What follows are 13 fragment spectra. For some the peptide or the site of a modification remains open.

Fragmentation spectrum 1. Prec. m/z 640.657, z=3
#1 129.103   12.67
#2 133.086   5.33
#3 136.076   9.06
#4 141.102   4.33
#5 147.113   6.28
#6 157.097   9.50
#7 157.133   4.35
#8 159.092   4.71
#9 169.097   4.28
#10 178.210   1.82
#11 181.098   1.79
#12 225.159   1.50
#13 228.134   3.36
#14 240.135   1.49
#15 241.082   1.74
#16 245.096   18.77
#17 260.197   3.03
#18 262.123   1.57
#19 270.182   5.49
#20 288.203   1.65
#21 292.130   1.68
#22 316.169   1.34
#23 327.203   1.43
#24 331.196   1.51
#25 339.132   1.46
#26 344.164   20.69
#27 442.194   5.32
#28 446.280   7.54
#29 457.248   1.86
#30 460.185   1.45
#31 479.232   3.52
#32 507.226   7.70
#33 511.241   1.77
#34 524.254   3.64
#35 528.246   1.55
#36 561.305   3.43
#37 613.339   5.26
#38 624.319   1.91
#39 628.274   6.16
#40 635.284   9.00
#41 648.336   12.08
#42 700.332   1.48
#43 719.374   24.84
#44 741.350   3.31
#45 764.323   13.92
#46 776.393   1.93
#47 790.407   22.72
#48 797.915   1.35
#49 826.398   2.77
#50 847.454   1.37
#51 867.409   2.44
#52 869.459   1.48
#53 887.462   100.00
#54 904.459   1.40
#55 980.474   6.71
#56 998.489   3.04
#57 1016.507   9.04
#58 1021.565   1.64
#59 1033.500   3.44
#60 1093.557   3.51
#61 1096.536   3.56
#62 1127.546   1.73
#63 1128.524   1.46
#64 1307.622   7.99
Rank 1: GVLPM(+15.99)VYQEPAASDWLK, 99%
Chemical formula: C88H134N20O26S | Calculated mass: 1918.9499 Da | Order taken from the database: G1-V2, P4-V6
Marked peaks: 147.11: y1, 260.20: y2, 446.28: y3, 561.31: y4, 648.34: y5, 719.37: y6, 790.41: y7, 887.46: y8, 1016.51: y9, 1307.62: y11, 157.10: b2, 270.18: b3, 613.34: b6, 776.39: b7, 904.46: b8, 1033.50: b9, 869.46: y8-18, 998.49: y9-18, 1127.55: y10-17, 129.10: a2, 141.10: internal PA-28, 169.10: internal PA, 240.14: internal PAA, 245.10: internal PM(+15.99), 292.13: internal YQ, 344.16: internal PM(+15.99)V, 442.19: internal PAASD, 457.25: internal VLPM(+15.99), 460.19: internal ASDW, 507.23: internal PM(+15.99)VY, 628.27: internal PAASDW, 635.28: internal PM(+15.99)VYQ, 136.08: imm(Y), 159.09: imm(W)

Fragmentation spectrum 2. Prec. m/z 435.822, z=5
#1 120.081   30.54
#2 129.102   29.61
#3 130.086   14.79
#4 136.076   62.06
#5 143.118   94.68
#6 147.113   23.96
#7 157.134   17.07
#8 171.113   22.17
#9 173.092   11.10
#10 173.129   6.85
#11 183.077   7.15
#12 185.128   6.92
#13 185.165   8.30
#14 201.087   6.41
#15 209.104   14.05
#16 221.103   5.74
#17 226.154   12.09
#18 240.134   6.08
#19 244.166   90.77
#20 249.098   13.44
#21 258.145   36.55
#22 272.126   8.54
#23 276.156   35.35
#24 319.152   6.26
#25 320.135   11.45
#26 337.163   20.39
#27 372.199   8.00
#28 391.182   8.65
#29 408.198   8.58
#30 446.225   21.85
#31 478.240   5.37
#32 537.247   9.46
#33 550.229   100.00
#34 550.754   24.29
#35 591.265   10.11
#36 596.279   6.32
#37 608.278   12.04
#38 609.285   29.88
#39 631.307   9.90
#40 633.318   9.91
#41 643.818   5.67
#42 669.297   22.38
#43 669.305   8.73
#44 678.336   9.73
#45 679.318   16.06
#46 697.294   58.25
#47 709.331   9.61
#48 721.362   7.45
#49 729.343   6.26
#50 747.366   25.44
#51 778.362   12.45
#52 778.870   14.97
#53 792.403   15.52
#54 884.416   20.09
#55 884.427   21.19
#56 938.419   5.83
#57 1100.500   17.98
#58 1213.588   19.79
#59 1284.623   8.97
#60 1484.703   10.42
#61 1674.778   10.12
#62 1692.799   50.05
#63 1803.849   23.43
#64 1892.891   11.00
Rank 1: AVLAQHAEAALSEHNNKDEK, 99%
Chemical formula: C91H147N29O33 | Calculated mass: 2174.0716 Da | Order taken from the database: A1-V2, A4-Q5, H6-A7, S12-E13, N16-K17
Marked peaks: 147.11: y1, 276.16: y2, 391.18: y3, 633.32: y5, 747.37: y6, 884.43: y7, 1100.50: y9, 550.75: y9^2, 1213.59: y10, 1284.62: y11, 678.34: y12^2, 1484.70: y13, 1692.80: y15, 631.31: y17^3, 171.11: b2, 129.10: y1-18, 130.09: y1-17, 258.15: y2-18, 1674.78: y15-18, 1803.85: y16-17, 143.12: a2, 272.13: internal AEA, 337.16: internal AQH, 408.20: internal AQHA

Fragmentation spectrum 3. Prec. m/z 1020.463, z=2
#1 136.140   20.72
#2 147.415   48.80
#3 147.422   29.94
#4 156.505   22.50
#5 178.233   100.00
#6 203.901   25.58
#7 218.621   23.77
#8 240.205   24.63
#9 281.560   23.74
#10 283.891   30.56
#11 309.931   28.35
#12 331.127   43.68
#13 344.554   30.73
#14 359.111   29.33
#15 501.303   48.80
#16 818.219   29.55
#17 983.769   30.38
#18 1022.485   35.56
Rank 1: SNELGSSQNTSMSESPSVAK, 60%
Marked peaks: 501.30: y5, 1022.49: y10, 331.13: b3

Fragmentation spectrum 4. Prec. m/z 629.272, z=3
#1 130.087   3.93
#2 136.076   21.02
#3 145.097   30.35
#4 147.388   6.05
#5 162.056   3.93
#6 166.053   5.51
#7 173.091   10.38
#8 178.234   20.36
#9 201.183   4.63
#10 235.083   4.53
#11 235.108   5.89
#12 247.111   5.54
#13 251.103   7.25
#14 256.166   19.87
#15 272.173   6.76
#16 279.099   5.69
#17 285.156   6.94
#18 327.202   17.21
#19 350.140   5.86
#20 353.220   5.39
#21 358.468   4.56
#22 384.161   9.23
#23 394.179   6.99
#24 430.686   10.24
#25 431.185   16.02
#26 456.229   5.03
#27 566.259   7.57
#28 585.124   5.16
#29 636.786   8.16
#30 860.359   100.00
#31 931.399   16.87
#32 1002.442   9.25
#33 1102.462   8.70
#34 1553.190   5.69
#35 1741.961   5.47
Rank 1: TAYDYAVENNHTEC(+57.02)AK, 60%
Marked peaks: 1102.46: y9, 636.79: y11^2, 173.09: b2, 130.09: y1-17, 145.10: a2, 136.08: imm(Y)

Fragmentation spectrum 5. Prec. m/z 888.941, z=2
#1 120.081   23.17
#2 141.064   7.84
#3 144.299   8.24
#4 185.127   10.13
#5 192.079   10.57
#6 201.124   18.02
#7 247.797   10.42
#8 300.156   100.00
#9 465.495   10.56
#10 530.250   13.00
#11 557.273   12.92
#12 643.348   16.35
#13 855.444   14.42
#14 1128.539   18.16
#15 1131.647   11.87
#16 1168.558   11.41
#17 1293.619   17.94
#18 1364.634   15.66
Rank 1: IADIATSSVM(+15.99)ELYGYK, 90%
Chemical formula: C79H125N17O27S | Calculated mass: 1775.8652 Da | Order taken from the database: I1-A2, T6-E11, Y13-K16
Marked peaks: 530.25: y4, 643.35: y5, 1293.62: y11, 1364.63: y12, 185.13: b2, 300.16: b3

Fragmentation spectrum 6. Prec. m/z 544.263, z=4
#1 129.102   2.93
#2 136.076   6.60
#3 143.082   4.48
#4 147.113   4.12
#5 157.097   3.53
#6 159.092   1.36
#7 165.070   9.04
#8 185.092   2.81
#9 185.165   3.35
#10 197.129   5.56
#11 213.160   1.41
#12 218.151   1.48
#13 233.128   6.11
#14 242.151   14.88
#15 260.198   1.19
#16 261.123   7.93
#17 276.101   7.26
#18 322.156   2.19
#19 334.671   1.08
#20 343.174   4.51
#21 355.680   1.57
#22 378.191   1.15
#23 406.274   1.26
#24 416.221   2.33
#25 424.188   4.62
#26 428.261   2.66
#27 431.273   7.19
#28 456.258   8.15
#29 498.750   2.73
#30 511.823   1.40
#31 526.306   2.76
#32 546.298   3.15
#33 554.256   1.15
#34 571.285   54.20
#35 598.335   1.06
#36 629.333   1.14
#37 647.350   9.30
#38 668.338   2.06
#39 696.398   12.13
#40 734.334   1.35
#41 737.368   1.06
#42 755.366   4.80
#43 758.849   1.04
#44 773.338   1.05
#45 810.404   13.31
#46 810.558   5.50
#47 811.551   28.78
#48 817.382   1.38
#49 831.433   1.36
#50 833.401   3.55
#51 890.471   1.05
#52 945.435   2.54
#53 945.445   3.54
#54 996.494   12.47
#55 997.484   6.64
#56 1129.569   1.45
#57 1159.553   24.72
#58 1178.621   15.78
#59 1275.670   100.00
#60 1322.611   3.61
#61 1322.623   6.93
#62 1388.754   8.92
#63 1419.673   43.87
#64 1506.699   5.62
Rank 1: REGIDPSPYYWYTDQRK, 99%
Chemical formula: C99H140N26O30 | Calculated mass: 2173.0229 Da | Order taken from the database: R1-G3, Q15-R16
Marked peaks: 147.11: y1, 431.27: y3, 546.30: y4, 647.35: y5, 810.40: y6, 996.49: y7, 498.75: y7^2, 1159.55: y8, 1322.61: y9, 1419.67: y10, 1506.70: y11, 343.17: b3, 456.26: b4, 571.29: b5, 668.34: b6, 334.67: b6^2, 755.37: b7, 378.19: b7^2, 129.10: y1-18, 629.33: y5-18, 554.26: b5-17, 737.37: b7-18, 997.48: b9-18, 428.26: a4, 157.10: internal PS-28, 185.09: internal PS, 233.13: internal PY-28, 261.12: internal PY, 424.19: internal PYY, 136.08: imm(Y), 159.09: imm(W)

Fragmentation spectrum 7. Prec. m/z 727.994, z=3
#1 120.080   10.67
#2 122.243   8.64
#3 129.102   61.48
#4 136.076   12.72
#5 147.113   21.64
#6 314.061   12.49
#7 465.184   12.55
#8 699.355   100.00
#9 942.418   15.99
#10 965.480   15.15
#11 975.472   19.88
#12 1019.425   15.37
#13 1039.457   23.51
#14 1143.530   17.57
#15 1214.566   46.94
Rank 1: RAAASQNPMTDPGMM(+15.99)TDMLK, 25% / RAAASQNPMTDPGM(+15.99)MTDMLK, 20% / RAAASQNPMTDPGMMTDM(+15.99)LK, 15%
Too few site-determining ions to place the modification firmly.
Marked peaks (top candidate): 147.11: y1, 942.42: y8, 1039.46: y9, 699.36: b7, 1143.53: b11, 129.10: y1-18, 975.47: y9-64

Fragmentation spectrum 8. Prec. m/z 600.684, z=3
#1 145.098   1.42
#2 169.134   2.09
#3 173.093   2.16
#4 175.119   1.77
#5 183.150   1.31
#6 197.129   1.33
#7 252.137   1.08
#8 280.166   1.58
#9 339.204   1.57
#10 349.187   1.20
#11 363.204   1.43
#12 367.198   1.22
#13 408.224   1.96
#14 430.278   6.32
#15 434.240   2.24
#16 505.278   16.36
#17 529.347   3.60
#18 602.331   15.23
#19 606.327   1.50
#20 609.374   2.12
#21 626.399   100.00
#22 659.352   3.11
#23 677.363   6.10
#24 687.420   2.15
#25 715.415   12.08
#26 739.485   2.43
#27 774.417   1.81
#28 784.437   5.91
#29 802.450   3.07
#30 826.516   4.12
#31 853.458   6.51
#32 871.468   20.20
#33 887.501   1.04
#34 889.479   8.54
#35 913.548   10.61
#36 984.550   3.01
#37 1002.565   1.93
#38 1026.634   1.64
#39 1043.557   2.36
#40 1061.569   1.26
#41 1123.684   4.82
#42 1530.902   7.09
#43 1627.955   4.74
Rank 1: ATPPPAAAPISSIPVAAIR, 99%
Chemical formula: C82H138N22O23 | Calculated mass: 1799.0305 Da | Order taken from the database: A1-T2, P5-A7, A16-I18
Marked peaks: 175.12: y1, 430.28: y4, 529.35: y5, 626.40: y6, 739.49: y7, 826.52: y8, 913.55: y9, 1026.63: y10, 1123.68: y11, 1530.90: y16, 1627.96: y17, 173.09: b2, 367.20: b4, 606.33: b7, 677.36: b8, 774.42: b9, 887.50: b10, 1061.57: b12, 609.37: y6-17, 252.14: b3-18, 349.19: b4-18, 659.35: b8-18, 1043.56: b12-18, 145.10: a2, 339.20: a4, 169.13: internal PV-28, 197.13: internal PV, 363.20: internal PPPA, 408.22: internal PPAAA, 434.24: internal PPPAA, 505.28: internal PPPAAA

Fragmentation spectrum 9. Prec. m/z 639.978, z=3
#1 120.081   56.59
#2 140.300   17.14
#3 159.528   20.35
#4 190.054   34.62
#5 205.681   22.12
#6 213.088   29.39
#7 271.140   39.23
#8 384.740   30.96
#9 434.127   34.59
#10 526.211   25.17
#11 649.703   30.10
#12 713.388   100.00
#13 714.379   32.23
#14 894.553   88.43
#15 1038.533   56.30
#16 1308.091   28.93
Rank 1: (+42.01)-M(+15.99)EDLSFVPDLPSGPLDK, 90%
Chemical formula: C85H132N18O30S | Calculated mass: 1916.9077 Da | Order taken from the database: E2-D3, L4-V7, P8-L10, P11-K17
Marked peaks: 713.39: y7, 1038.53: y10, 190.05: b1, 434.13: b3, 213.09: internal PD, 120.08: imm(F)

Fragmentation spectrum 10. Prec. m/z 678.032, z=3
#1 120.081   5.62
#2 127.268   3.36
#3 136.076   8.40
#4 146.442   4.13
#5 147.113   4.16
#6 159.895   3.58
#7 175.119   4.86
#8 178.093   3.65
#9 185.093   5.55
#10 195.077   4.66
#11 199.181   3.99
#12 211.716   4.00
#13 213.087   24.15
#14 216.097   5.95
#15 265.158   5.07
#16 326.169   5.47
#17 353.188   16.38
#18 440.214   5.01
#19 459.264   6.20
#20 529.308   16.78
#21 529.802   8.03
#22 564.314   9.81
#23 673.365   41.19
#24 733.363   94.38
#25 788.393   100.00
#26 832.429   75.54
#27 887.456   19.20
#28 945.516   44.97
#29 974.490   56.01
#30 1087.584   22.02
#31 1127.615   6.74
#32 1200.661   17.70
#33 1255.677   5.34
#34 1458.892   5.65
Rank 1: QHLMGKHLISHYHFRK, 90%
Chemical formula: C93H142N30O20S | Calculated mass: 2031.0737 Da | Order taken from the database: Q1-H7, H11-R15
Marked peaks: 147.11: y1, 887.46: y6, 974.49: y7, 1087.58: y8, 1200.66: y9, 832.43: b7, 945.52: b8, 529.80: b9^2, 1127.62: b10-18, 564.31: b10-18^2, 120.08: imm(F), 136.08: imm(Y)

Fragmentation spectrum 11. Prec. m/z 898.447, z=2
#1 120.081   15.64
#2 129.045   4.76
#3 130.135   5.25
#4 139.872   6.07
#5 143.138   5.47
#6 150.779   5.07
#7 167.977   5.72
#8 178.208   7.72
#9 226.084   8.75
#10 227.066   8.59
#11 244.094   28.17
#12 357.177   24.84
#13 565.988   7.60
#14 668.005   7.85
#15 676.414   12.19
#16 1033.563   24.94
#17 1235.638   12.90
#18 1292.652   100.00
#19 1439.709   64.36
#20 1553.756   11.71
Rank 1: QDLFGSDEEVLQLFR, 90%
Chemical formula: C80H122N20O27 | Calculated mass: 1794.8788 Da | Order taken from the database: Q1-D2, S6-D7, E8-V10, L11-R15
Marked peaks: 676.41: y5, 1033.56: y8, 1235.64: y10, 1292.65: y11, 1439.71: y12, 244.09: b2, 357.18: b3, 226.08: b2-18, 227.07: b2-17, 120.08: imm(F)

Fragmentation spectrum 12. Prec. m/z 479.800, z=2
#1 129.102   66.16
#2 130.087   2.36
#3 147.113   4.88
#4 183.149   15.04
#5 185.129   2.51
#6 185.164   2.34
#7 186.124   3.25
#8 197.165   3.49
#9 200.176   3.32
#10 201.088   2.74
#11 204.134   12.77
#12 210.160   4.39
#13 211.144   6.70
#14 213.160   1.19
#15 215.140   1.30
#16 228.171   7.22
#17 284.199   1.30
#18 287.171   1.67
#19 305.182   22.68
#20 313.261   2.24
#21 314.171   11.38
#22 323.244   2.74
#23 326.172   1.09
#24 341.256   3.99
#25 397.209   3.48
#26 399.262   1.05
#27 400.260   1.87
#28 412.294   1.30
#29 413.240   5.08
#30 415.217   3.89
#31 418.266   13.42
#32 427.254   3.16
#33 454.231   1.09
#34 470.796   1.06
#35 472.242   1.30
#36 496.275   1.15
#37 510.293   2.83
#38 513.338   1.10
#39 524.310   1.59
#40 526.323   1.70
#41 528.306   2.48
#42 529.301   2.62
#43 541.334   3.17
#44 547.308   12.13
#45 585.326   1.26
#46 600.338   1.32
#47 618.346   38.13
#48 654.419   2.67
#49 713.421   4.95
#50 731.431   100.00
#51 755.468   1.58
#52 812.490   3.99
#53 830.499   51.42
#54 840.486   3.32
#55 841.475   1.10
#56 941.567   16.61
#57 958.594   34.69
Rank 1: KVIAELTGK, 99%
Chemical formula: C43H79N11O13 | Calculated mass: 957.5859 Da | Order taken from the database: none
Marked peaks: 147.11: y1, 204.13: y2, 305.18: y3, 418.27: y4, 547.31: y5, 618.35: y6, 731.43: y7, 830.50: y8, 228.17: b2, 341.26: b3, 412.29: b4, 541.33: b5, 654.42: b6, 755.47: b7, 812.49: b8, 129.10: y1-18, 130.09: y1-17, 186.12: y2-18, 287.17: y3-18, 400.26: y4-18, 529.30: y5-18, 600.34: y6-18, 713.42: y7-18, 210.16: b2-18, 211.14: b2-17, 323.24: b3-18, 524.31: b5-17, 200.18: a2, 313.26: a3, 513.34: a5, 470.80: p-18^2, 958.59: p, 185.13: internal IA, 185.16: internal VI-28, 201.09: internal AE, 213.16: internal VI, 215.14: internal LT, 284.20: internal VIA, 314.17: internal IAE, 413.24: internal VIAE, 415.22: internal AELT, 427.25: internal IAEL

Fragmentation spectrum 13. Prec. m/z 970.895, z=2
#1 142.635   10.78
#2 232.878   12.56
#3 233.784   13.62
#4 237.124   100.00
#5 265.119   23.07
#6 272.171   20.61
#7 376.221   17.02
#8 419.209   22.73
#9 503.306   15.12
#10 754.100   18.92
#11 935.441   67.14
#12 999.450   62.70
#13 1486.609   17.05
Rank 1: TYFDEDGNPYTM(+15.99)DQTK, 60%
Marked peaks: 376.22: y3, 999.45: y8, 265.12: b2, 935.44: y8-64, 237.12: a2

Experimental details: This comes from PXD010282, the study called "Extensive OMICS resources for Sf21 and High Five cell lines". Organisms in this study: Spodoptera frugiperda and Trichoplusia ni. Proteolytic enzyme: trypsin. These are deconvoluted peaks, so an ion of higher charge, the precursor included, can appear at its 1+ m/z.